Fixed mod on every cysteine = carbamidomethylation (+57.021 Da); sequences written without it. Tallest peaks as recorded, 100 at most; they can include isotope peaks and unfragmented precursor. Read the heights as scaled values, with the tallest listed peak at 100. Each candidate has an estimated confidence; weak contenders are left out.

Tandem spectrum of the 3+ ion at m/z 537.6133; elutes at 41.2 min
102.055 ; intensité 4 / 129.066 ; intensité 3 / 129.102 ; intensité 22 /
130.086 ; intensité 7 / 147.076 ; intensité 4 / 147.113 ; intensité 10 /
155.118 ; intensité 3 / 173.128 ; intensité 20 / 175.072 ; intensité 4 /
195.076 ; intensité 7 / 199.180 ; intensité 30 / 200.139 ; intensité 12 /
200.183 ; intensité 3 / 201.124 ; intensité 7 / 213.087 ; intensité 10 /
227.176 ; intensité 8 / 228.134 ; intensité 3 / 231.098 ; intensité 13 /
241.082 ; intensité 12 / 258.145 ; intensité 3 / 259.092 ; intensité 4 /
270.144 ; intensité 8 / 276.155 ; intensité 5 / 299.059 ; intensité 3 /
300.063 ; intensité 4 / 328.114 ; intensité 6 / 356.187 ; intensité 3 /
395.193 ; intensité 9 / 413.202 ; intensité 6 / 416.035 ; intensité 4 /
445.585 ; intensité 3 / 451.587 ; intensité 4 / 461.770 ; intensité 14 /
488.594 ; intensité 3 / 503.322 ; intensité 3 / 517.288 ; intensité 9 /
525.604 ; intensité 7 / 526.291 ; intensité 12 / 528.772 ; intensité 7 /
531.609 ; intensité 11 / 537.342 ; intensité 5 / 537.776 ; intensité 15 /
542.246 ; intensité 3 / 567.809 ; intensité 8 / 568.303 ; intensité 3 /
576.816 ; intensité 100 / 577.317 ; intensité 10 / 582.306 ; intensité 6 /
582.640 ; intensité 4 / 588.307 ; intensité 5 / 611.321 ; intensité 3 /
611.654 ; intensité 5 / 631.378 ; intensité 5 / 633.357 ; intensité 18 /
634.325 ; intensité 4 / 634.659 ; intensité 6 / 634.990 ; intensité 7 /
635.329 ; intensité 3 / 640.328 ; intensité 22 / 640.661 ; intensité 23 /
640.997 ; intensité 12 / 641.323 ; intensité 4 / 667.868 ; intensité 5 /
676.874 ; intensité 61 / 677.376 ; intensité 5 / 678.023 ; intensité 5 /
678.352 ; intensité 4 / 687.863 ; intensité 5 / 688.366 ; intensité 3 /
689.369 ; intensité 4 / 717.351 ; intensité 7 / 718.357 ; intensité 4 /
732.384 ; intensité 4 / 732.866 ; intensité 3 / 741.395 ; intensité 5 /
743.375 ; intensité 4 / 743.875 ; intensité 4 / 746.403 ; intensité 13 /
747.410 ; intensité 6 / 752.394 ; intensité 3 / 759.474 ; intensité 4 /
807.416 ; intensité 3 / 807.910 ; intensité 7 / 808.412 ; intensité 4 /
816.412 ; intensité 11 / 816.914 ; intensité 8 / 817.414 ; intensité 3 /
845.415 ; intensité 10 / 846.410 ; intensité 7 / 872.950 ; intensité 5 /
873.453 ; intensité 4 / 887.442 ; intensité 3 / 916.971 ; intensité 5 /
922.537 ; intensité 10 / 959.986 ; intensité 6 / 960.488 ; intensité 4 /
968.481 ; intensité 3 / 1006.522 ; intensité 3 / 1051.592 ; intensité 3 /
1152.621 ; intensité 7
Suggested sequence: EESITEYKQKVEK
Chance of being right: 99%
Modifications: none | Chemical formula: C70H115N17O26 | Theoretical neutral mass: 1609.8199 Da | Precursor error: -1.1 ppm | Matched intensity: 50% | Protein match: Beta-casein (CSN2, P05814) | Location: 26-38 | Observed mass: 1609.818 Da
Assigned peaks:
* 147.113 = y1
* 276.155 = y2
* 503.322 = y4
* 631.378 = y5
* 759.474 = y6
* 922.537 = y7
* 461.770 = y7^2
* 526.291 = y8^2
* 1152.621 = y9
* 576.816 = y9^2
* 633.357 = y10^2
* 676.874 = y11^2
* 451.587 = y11^3
* 741.395 = y12^2
* 259.092 = b2
* 732.866 = b12^2
* 129.102 = y1-H2O
* 130.086 = y1-NH3
* 258.145 = y2-H2O
* 517.288 = y8-H2O^2
* 567.809 = y9-H2O^2
* 568.303 = y9-NH3^2
* 667.868 = y11-H2O^2
* 732.384 = y12-H2O^2
* 241.082 = b2-H2O
* 328.114 = b3-H2O
* 542.246 = b5-H2O
* 102.055 = a1
* 231.098 = a2
* 531.609 = prec-H2O^3
* 173.128 = int SI-CO
* 201.124 = int SI
* 577.317 = y9^2 iso1
* 677.376 = y11^2 iso1

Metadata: Species: Homo sapiens. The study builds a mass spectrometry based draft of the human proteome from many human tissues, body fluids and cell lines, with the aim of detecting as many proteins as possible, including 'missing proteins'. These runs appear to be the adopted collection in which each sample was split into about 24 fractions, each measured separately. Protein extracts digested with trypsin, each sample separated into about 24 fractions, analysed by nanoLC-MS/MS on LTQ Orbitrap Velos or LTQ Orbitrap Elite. The data were collected using HCD fragmentation.